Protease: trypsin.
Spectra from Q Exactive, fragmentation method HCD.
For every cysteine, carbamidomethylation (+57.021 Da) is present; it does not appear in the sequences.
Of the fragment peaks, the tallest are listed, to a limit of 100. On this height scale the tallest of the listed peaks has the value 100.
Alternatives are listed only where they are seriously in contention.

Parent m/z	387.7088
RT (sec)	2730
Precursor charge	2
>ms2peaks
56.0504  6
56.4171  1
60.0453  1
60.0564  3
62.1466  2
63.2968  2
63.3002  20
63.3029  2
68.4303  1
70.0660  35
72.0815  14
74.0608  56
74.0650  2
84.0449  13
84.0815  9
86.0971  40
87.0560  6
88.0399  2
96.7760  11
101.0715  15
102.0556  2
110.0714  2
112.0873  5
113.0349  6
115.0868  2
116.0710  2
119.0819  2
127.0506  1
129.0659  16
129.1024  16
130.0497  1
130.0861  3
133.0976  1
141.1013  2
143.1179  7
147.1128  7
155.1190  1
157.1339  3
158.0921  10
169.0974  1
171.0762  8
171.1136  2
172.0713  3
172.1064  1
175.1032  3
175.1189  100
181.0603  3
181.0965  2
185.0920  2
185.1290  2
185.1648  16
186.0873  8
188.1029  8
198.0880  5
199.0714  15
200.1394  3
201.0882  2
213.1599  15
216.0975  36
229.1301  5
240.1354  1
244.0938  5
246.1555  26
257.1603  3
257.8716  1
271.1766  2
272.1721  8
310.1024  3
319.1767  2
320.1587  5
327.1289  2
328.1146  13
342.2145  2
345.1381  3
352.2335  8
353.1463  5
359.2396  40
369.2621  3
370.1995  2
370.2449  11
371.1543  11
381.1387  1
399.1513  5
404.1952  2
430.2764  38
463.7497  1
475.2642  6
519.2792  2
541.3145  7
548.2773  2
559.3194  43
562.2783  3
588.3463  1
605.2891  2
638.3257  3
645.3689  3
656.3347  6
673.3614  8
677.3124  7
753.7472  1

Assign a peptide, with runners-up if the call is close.
TNEALAR [0.99]

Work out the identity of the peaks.
y1 = 175.12 | a1 = 74.06 | y5 = 559.32 | y3 = 359.24 | immonium L/I = 86.10 | y4 = 430.28 | b2 = 216.10 | y2 = 246.16 | b2-NH3 = 199.07 | immonium E-H2O = 84.04 | b3-NH3 = 328.11 | y1-NH3 = 158.09 | a2 = 188.10 | y6 = 673.36 | y6-NH3 = 656.33 | immonium N = 87.06 | b4-NH3 = 399.15 | immonium R-NH3 = 112.09 | int(NE) = 244.09 | y2-NH3 = 229.13 | b2-H2O = 198.09 | int(AL-CO) = 157.13 | b3 = 345.14 | int(EA) = 201.09 | y3-NH3 = 342.21 | int(AL) = 185.13 | b3-H2O = 327.13 | immonium E = 102.06

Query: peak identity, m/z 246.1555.
The peak at m/z 246.1555 belongs to y2, i.e. the last 2 residues (AR), charge 1+.

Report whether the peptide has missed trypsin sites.
No missed cleavages.

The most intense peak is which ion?
The peak at m/z 175.1189 belongs to y1, i.e. the last residue (R), charge 1+.

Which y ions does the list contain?
y1, y2, y3, y4, y5 and y6.